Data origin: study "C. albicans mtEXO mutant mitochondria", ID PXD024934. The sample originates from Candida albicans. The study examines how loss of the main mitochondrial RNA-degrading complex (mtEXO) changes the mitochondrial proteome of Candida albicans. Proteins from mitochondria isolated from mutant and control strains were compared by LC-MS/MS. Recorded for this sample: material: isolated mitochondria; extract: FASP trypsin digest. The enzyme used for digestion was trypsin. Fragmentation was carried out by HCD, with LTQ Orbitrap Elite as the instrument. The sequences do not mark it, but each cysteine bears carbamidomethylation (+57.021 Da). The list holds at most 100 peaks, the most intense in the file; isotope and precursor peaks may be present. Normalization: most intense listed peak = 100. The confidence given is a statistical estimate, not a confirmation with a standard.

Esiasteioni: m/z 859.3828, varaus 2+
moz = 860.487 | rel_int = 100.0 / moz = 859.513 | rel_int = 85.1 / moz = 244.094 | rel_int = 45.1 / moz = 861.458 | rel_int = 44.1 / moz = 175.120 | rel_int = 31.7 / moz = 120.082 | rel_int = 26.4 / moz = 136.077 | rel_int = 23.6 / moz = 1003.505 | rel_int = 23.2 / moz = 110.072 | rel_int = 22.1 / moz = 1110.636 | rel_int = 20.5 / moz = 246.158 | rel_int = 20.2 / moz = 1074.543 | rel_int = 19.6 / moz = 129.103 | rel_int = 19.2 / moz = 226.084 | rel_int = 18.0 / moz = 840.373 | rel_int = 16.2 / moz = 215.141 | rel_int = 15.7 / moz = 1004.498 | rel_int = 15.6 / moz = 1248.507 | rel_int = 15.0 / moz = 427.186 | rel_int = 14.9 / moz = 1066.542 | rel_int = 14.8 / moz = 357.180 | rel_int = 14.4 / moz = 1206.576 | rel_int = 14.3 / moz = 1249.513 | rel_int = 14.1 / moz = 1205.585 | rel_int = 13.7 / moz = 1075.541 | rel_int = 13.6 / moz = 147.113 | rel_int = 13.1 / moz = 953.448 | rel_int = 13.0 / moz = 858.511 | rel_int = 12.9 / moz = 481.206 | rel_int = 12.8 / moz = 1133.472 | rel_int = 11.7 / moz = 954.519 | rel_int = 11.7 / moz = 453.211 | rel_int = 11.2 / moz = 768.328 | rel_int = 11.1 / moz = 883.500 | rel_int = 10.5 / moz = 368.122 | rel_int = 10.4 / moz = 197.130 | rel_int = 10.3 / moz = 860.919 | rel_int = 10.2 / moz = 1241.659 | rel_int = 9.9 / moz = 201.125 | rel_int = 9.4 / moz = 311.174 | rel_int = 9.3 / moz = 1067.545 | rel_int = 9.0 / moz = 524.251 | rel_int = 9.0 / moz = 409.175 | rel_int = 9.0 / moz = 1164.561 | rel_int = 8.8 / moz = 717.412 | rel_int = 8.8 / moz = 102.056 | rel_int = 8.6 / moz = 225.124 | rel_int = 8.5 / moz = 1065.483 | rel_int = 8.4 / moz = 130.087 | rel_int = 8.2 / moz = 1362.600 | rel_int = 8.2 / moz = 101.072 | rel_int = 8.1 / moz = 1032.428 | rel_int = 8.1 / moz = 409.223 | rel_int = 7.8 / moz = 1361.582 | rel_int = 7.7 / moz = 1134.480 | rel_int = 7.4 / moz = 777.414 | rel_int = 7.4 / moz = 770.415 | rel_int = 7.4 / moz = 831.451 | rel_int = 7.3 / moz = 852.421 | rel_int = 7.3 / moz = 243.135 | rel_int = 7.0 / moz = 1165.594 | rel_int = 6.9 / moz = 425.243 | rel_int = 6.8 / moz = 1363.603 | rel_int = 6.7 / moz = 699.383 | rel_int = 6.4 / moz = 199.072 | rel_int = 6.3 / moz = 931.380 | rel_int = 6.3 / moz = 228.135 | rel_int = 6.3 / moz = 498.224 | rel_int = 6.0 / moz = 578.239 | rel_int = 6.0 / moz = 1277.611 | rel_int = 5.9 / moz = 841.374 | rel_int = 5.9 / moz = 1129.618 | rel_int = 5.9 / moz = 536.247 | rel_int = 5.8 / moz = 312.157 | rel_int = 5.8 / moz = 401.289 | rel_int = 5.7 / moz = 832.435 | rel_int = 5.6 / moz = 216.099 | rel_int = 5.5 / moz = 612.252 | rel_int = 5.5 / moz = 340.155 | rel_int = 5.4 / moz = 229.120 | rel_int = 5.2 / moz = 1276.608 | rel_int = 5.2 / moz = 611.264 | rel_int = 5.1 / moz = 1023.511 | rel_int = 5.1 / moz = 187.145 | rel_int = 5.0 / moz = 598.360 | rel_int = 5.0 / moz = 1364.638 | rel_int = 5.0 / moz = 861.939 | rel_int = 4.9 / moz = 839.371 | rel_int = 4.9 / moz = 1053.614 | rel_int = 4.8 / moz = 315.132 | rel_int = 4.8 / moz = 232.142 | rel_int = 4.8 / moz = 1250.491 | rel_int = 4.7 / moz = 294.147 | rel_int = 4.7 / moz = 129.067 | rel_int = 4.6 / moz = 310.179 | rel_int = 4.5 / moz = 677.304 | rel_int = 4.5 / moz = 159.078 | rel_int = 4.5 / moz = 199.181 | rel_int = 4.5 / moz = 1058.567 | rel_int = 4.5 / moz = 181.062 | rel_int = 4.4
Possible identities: {"ENIIDTTYEDDSFR": "99%"}
Elemental formula: C73H108N18O30
Monoisotopic mass: 1716.7479 Da
Precursor error: +1.8 ppm
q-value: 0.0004
Protein: Hch1p (HCH1, A0A1D8PPR5)
Residues the ladder does not order: E1-N2, E9-D10, S12-F13
Peak identities: 102.056 [a1] | 120.082 [immonium F] | 136.077 [immonium Y] | 175.120 [y1] | 216.099 [a2] | 226.084 [b2-H2O] | 244.094 [b2] | 340.155 [b3-NH3] | 357.180 [b3] | 409.223 [y3] | 524.251 [y4] | 768.328 [y6] | 931.380 [y7] | 1032.428 [y8] | 1133.472 [y9] | 1134.480 [y9 isotope] | 1248.507 [y10] | 1249.513 [y10 isotope] | 1361.582 [y11]
Probable co-eluting peptide: FSNSDVIIYVGCGER [z=2] - 578.239 [y5] | 677.304 [y6] | 840.373 [y7] | 1066.542 [y9]